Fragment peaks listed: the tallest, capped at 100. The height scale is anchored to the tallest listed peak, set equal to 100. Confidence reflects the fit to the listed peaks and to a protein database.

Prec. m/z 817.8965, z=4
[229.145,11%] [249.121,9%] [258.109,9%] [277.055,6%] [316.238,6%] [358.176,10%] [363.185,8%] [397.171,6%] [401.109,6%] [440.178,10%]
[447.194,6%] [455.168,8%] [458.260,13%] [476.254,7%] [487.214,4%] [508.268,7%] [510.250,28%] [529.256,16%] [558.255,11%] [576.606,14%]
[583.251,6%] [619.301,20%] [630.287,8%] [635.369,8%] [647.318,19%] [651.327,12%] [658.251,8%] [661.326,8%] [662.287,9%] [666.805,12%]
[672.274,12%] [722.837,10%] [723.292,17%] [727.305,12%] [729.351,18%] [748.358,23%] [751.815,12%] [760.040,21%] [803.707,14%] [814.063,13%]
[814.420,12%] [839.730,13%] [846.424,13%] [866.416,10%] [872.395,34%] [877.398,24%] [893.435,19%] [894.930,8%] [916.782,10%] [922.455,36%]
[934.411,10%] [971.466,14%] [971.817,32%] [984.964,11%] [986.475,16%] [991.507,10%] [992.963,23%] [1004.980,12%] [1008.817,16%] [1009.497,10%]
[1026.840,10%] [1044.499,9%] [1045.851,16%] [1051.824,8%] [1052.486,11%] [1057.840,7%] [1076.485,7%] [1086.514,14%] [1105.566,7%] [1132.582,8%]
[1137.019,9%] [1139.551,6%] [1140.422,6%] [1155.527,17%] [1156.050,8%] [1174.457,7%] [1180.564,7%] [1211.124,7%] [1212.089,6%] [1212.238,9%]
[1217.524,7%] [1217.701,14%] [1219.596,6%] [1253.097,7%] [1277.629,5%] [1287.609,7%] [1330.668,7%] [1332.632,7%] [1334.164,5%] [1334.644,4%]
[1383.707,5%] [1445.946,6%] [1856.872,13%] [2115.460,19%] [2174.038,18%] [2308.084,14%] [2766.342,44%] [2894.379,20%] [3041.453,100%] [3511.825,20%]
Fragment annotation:
363.185  y3+ +ESK
510.250  y4+ +F
647.318  y5+ +H
748.358  y6+ +T
729.351  y12++
872.395  y16++
1856.872  y17+ +L
992.963  y18++ +Q
2308.084  y20+ +HW
893.435  y24+++
922.455  y25+++ +S
971.466  y26+++ +F
3041.453  y27+ +E
630.287  y5-NH3+
619.301  y10-H2O++
1287.609  y23-NH3++
2894.379  y26-H2O+
487.214  b4-NH3+
ID: VQEFSSGLLHWQLGGGDTTEHIQTHFESK
Reliability: 90%
Mods: none
Chemical formula: C145H214N40O47
Mass error: -0.5 ppm
Share of listed intensity explained: 32%
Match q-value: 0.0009
Species: Mus musculus
Precursor neutral mass: 3267.557 Da
Residues whose order the peaks leave open: V1-Q2, S6-L9, H10-W11, G14-D17, T18-Q23, E27-K29

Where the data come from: The sample comes from Mus musculus. Recorded for this sample: material: sperm from caudal epididymis; time: 8 weeks old; multiplexed genotypes: Tmem232 knockout and wild type. Proteins were subjected to digestion with trypsin. These spectra were measured on timsTOF Pro. Charge deconvolution was applied to those fragments whose charge was readable.